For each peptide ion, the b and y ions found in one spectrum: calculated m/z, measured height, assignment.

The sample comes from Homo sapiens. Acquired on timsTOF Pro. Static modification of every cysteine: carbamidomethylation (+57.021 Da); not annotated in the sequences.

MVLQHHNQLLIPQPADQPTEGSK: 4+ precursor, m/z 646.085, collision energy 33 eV
291.166 / 62 <y3>
344.200 / 37 <b3>
420.209 / 53 <y4>
431.201 / 33 <y8^2>
472.259 / 14 <b4>
494.743 / 92 <b8^2>
515.246 / 60 <y10^2>
521.257 / 40 <y5>
551.285 / 60 <b9^2>
607.827 / 100 <b10^2>
609.318 / 61 <b5>
618.309 / 65 <y6>
664.369 / 81 <b11^2>
684.344 / 47 <y13^2>
712.895 / 40 <b12^2>
746.368 / 40 <y7>
746.377 / 25 <b6>
861.395 / 42 <y8>
918.479 / 56 <y17^2>
932.432 / 22 <y9>
988.478 / 49 <b8>
1029.485 / 47 <y10>
1214.646 / 34 <b10>

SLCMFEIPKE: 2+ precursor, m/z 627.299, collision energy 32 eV
276.155 / 20 <y2>
361.154 / 24 <b3>
373.208 / 100 <y3>
486.292 / 16 <y4>
492.194 / 19 <b4>
615.335 / 14 <y5>
639.263 / 22 <b5>
762.403 / 19 <y6>
768.305 / 29 <b6>
881.390 / 11 <b7>
893.444 / 33 <y7>
1053.474 / 18 <y8>

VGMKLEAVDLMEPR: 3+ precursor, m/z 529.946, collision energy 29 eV
272.172 / 60 <y2>
401.214 / 65 <y3>
416.233 / 21 <b4>
472.250 / 100 <b9^2>
529.317 / 52 <b5>
532.255 / 80 <y4>
645.339 / 95 <y5>
650.850 / 75 <y11^2>
658.359 / 60 <b6>
729.396 / 84 <b7>
744.881 / 80 <y13^2>
760.366 / 30 <y6>
828.465 / 54 <b8>
859.434 / 66 <y7>
930.471 / 46 <y8>
943.492 / 65 <b9>
1059.514 / 48 <y9>

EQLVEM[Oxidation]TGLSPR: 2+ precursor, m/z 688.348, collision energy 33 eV
470.261 / 60 <b4>
529.309 / 28 <y5>
630.357 / 100 <y6>
777.392 / 50 <y7>
847.387 / 20 <b7>
906.435 / 38 <y8>
1005.503 / 41 <y9>

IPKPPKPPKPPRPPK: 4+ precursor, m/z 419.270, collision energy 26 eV
211.144 / 24 <b2>
244.166 / 39 <y2>
346.216 / 40 <y6^2>
410.264 / 64 <y7^2>
497.319 / 31 <y4>
507.316 / 50 <y9^2>
571.364 / 43 <y10^2>
594.372 / 35 <y5>
619.890 / 37 <y11^2>
668.417 / 78 <y12^2>
691.425 / 100 <y6>
819.520 / 36 <y7>
916.573 / 26 <y8>
1013.625 / 10 <y9>
1141.720 / 31 <y10>

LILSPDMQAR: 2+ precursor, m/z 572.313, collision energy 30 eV
227.175 / 31 <b2>
246.156 / 14 <y2>
340.259 / 17 <b3>
374.215 / 15 <y3>
427.292 / 11 <b4>
505.255 / 64 <y4>
620.282 / 34 <y5>
717.335 / 71 <y6>
804.367 / 100 <y7>
917.451 / 49 <y8>
1030.535 / 7 <y9>

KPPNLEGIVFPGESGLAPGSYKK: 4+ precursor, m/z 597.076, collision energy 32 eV
275.208 / 74 <y2>
340.192 / 42 <y6^2>
437.251 / 27 <b4>
438.271 / 35 <y3>
504.280 / 39 <y10^2>
525.303 / 38 <y4>
550.335 / 28 <b5>
568.801 / 39 <y11^2>
582.325 / 44 <y5>
597.312 / 30 <y12^2>
645.838 / 100 <y13^2>
679.377 / 55 <y6>
719.372 / 45 <y14^2>
733.388 / 49 <b14^2>
736.399 / 70 <b7>
750.414 / 46 <y7>
818.441 / 9 <b16^2>
849.483 / 56 <b8>
863.499 / 22 <y8>
920.520 / 33 <y9>
948.551 / 36 <b9>
1007.552 / 18 <y10>
1095.620 / 18 <b10>
1136.595 / 30 <y11>
1193.616 / 21 <y12>

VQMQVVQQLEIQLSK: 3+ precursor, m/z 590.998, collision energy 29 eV
347.229 / 58 <y3>
359.175 / 63 <b3>
479.782 / 30 <y8^2>
487.233 / 92 <b4>
586.302 / 99 <b5>
588.372 / 100 <y5>
685.370 / 67 <b6>
717.414 / 44 <y6>
813.429 / 54 <b7>
830.498 / 23 <y7>
941.487 / 35 <b8>
958.557 / 43 <y8>
1086.615 / 56 <y9>

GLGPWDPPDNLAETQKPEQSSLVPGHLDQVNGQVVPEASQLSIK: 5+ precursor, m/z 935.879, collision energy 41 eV
486.772 / 87 <y9^2>
626.293 / 100 <b6>
675.404 / 45 <y6>
723.346 / 69 <b7>
746.441 / 53 <y7>
784.936 / 85 <y15^2>
875.483 / 60 <y8>
935.426 / 45 <b9>
972.536 / 54 <y9>
973.468 / 82 <b18^2>
1037.497 / 72 <b19^2>
1071.604 / 23 <y10>
1230.606 / 29 <b23^2>

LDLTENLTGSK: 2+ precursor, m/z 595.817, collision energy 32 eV
291.166 / 52 <y3>
392.214 / 30 <y4>
505.298 / 54 <y5>
748.384 / 87 <y7>
849.431 / 100 <y8>
1077.542 / 53 <y10>

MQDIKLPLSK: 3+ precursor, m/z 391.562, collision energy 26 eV
234.145 / 77 <y2>
347.229 / 64 <y3>
375.133 / 88 <b3>
444.282 / 100 <y4>
557.366 / 68 <y5>
685.461 / 52 <y6>
1041.630 / 7 <y9>